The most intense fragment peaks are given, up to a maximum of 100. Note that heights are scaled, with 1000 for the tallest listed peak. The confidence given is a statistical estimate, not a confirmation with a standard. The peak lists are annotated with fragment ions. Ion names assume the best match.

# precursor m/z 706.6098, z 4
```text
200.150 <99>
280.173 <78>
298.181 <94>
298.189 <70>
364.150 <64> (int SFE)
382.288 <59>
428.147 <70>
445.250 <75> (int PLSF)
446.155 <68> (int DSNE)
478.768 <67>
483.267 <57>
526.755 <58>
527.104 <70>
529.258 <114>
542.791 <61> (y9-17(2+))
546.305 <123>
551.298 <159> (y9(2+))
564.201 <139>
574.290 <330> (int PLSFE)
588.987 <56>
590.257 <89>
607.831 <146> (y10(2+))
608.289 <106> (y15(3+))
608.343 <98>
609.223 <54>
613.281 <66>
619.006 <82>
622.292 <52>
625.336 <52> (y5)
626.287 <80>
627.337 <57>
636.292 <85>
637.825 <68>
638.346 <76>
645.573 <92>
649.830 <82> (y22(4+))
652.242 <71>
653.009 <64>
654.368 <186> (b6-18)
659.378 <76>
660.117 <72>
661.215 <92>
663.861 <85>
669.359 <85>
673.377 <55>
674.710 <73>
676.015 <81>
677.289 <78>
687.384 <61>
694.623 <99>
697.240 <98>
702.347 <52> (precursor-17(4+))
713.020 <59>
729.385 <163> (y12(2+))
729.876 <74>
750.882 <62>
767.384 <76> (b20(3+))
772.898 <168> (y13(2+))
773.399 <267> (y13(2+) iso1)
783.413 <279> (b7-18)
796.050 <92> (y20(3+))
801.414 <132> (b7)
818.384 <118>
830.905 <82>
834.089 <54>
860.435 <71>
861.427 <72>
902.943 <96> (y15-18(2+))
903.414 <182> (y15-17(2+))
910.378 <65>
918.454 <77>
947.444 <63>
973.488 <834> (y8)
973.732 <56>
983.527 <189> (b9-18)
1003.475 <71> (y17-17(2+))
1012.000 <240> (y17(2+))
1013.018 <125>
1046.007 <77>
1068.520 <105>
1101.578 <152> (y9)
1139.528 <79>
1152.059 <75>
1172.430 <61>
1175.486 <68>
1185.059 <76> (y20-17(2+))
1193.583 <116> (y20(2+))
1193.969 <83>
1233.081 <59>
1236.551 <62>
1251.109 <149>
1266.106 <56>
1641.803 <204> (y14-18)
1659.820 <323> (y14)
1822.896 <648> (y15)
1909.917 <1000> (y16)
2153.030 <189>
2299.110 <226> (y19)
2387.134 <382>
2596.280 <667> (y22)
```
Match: QVPLSFELSYDSNEIKPNHTYSVR (0.99)
Mods: none; Chemical formula: C126H191N33O41; Calculated monoisotopic mass: 2822.3875 Da; Mass error: +8.0 ppm; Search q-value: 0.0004; Precursor neutral mass: 2822.410 Da; Stretches of unproven order: Q1-V2, P3-L4, F6-E7, N13-E14, P17-H19, Y21-R24

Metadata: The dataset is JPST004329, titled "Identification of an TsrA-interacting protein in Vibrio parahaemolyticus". Recorded for this sample: organism: Vibrio parahaemolyticus; strain: RIMD2210633. The protease used was trypsin.